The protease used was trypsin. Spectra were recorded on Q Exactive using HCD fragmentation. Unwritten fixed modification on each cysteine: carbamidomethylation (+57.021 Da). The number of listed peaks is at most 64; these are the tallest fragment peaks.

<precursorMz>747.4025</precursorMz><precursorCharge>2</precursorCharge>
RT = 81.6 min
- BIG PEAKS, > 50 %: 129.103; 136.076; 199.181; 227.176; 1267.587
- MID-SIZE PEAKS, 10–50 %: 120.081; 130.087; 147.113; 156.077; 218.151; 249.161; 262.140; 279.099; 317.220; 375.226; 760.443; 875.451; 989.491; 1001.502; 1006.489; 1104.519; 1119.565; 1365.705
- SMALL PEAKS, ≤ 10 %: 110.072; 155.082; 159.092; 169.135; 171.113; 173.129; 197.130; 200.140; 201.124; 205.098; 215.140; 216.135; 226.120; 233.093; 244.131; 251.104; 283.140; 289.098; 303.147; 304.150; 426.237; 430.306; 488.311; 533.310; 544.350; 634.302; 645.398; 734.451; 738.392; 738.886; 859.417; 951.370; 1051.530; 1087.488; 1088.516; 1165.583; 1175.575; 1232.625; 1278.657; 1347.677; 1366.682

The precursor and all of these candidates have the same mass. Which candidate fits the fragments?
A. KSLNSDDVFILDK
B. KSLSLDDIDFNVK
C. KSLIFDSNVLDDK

Option A. The matched b and y ions number 14 for A, 6 for B and 7 for C.

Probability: 0.99
Peak assignments:
y1-H2O: 129.103
y1: 147.113
y2: 262.140
y3: 375.226
b9: 1006.489
y1-NH3: 130.087
Imm-F: 120.081
b10: 1119.565
y12: 1365.705
y10: 1165.583
y4: 488.311
y9: 1051.530
b8: 859.417
b12: 1347.677
parent-NH3 2+: 738.886
y11: 1278.657
y6: 734.451
b4-NH3: 426.237
parent-H2O 2+: 738.392
y2-H2O: 244.131
b2: 216.135